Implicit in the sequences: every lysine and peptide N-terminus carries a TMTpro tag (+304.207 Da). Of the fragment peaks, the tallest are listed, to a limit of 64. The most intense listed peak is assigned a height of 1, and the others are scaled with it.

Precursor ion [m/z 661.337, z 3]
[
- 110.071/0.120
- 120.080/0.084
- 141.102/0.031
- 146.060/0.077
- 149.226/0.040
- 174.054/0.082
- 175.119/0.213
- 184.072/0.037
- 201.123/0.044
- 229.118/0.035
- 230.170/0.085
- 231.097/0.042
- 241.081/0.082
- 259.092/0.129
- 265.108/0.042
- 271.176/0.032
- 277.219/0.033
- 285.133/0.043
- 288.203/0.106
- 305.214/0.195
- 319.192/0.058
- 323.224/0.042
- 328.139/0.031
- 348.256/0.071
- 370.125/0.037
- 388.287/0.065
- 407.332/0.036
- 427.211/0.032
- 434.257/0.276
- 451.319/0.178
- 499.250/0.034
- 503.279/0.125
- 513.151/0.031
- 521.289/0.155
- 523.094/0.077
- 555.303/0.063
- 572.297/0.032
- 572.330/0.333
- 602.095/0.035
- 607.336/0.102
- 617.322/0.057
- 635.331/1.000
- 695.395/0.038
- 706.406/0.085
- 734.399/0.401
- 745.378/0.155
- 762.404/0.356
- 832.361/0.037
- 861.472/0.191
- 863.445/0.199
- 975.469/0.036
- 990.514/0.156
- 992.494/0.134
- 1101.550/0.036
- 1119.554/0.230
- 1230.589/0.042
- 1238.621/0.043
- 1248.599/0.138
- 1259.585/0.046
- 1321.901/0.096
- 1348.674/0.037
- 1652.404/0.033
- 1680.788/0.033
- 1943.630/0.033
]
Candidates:
#1 ESNVEEEVW(kyn)HFLR | probable, 90%
Elemental formula: C82[13C]7H133N21[15N]2O28 | Calculated monoisotopic mass: 1980.9866 Da | Intensity explained: 76% | Bonds covered: 11 of 12 | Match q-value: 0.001 | From protein: Inorganic pyrophosphatase 2, mitochondrial (Ppa2, Q91VM9) | Position in protein: 317-329 | Observed mass: 1980.989 Da | Order not shown by the fragments: H10-F11
Annotation:
[
- 110.071/0.120 immonium H
- 120.080/0.084 immonium F
- 141.102/0.031 ?
- 146.060/0.077 ?
- 149.226/0.040 ?
- 174.054/0.082 ?
- 175.119/0.213 y1
- 184.072/0.037 ?
- 201.123/0.044 VE-CO internal
- 229.118/0.035 VE internal
- 230.170/0.085 ?
- 231.097/0.042 EE-CO internal
- 241.081/0.082 EE-H2O internal
- 259.092/0.129 EE internal
- 265.108/0.042 ?
- 271.176/0.032 y2-NH3
- 277.219/0.033 ?
- 285.133/0.043 HF internal
- 288.203/0.106 y2
- 305.214/0.195 tag ion
- 319.192/0.058 ?
- 323.224/0.042 ?
- 328.139/0.031 W(kyn)H internal
- 348.256/0.071 ?
- 370.125/0.037 ?
- 388.287/0.065 ?
- 407.332/0.036 ?
- 427.211/0.032 VW(kyn)H internal
- 434.257/0.276 b1
- 451.319/0.178 ?
- 499.250/0.034 ?
- 503.279/0.125 b2-H2O
- 513.151/0.031 ?
- 521.289/0.155 b2
- 523.094/0.077 ?
- 555.303/0.063 y4-NH3
- 572.297/0.032 ?
- 572.330/0.333 y4
- 602.095/0.035 ?
- 607.336/0.102 a3
- 617.322/0.057 b3-H2O
- 635.331/1.000 b3
- 695.395/0.038 ?
- 706.406/0.085 a4
- 734.399/0.401 b4
- 745.378/0.155 y5-NH3
- 762.404/0.356 y5
- 832.361/0.037 ?
- 861.472/0.191 y6
- 863.445/0.199 b5
- 975.469/0.036 ?
- 990.514/0.156 y7
- 992.494/0.134 ?
- 1101.550/0.036 y8-H2O
- 1119.554/0.230 y8
- 1230.589/0.042 y9-H2O
- 1238.621/0.043 ?
- 1248.599/0.138 y9
- 1259.585/0.046 ?
- 1321.901/0.096 ?
- 1348.674/0.037 ?
- 1652.404/0.033 ?
- 1680.788/0.033 ?
- 1943.630/0.033 ?
]

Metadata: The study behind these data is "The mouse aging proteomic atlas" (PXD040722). The analysed material came from Mus musculus. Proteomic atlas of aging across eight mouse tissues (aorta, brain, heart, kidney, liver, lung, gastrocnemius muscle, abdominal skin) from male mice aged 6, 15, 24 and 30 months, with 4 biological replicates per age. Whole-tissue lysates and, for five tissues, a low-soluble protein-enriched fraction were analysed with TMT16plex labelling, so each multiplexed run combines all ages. Sample details: strain: C57BL/6J; genotype: wild type; mixed in run: ages 6, 15, 24 and 30 months. The protease used was trypsin. Measurements were performed with Orbitrap Fusion Lumos as the instrument.